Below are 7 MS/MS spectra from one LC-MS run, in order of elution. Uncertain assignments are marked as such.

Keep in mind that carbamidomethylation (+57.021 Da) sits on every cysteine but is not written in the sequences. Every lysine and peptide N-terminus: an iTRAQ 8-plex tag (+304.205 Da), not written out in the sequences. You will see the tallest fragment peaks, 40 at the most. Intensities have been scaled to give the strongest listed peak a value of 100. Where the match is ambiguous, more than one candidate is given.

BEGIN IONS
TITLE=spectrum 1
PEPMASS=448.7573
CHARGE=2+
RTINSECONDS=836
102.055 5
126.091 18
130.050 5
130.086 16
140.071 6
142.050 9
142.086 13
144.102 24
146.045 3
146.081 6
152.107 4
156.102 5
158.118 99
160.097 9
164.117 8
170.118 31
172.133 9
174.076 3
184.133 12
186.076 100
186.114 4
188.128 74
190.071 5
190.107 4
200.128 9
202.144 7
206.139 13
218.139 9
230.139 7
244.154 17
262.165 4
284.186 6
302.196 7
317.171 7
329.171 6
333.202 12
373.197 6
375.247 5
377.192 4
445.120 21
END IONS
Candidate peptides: unknown

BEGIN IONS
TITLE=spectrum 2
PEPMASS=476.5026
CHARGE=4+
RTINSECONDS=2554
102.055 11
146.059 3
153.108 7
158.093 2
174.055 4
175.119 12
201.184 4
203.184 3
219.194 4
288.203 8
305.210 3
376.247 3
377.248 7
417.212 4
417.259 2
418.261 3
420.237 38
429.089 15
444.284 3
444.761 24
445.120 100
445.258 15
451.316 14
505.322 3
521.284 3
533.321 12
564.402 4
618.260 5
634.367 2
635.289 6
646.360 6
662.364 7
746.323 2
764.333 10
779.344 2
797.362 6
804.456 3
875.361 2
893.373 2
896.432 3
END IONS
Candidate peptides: not identified

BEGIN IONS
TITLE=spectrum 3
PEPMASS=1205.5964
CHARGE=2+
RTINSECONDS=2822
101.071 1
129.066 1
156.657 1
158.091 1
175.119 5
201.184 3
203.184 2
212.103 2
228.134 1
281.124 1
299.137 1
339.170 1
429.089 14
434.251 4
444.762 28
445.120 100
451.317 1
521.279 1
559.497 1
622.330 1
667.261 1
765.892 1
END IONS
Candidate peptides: unknown

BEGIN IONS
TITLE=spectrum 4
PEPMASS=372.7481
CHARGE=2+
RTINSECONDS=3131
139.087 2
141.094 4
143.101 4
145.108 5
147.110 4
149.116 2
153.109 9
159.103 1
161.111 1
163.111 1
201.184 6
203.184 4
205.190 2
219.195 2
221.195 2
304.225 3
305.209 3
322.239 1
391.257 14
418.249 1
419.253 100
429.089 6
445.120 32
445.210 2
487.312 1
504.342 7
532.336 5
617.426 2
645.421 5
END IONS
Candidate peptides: none found

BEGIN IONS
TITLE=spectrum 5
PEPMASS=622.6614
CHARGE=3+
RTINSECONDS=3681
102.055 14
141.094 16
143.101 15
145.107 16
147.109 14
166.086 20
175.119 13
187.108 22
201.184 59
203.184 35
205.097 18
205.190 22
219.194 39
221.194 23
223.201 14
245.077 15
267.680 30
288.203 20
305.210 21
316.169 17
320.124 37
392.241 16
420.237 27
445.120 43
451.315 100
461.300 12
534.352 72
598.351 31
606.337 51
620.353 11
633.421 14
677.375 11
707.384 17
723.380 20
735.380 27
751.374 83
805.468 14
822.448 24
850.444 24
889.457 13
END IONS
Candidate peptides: unknown

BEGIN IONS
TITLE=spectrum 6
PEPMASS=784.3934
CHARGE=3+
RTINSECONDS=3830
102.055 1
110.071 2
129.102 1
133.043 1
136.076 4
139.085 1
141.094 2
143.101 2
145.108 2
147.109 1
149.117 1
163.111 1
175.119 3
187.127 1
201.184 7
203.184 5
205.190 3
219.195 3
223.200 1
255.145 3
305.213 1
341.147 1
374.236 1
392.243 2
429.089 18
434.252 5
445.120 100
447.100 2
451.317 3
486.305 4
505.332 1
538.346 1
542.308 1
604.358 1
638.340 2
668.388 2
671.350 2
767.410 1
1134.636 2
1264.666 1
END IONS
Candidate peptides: none found

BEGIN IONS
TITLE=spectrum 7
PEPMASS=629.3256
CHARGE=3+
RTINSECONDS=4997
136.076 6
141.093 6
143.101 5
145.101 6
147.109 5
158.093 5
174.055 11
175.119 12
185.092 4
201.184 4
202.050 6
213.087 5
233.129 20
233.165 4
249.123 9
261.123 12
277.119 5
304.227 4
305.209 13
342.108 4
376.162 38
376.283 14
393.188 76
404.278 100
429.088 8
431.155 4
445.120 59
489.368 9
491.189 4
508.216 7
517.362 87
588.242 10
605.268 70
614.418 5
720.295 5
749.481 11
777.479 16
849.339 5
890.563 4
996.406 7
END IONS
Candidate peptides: unidentified

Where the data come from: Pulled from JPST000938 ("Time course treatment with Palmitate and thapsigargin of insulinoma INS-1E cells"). Species sampled: Rattus rattus. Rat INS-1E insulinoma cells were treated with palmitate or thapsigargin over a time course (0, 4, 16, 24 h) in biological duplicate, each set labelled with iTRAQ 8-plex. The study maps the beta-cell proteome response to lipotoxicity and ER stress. Experimental condition: material: INS-1E insulinoma cells; strain: INS-1E. Proteins were subjected to digestion with trypsin. Fragmentation by HCD; spectra measured on LTQ Orbitrap Velos.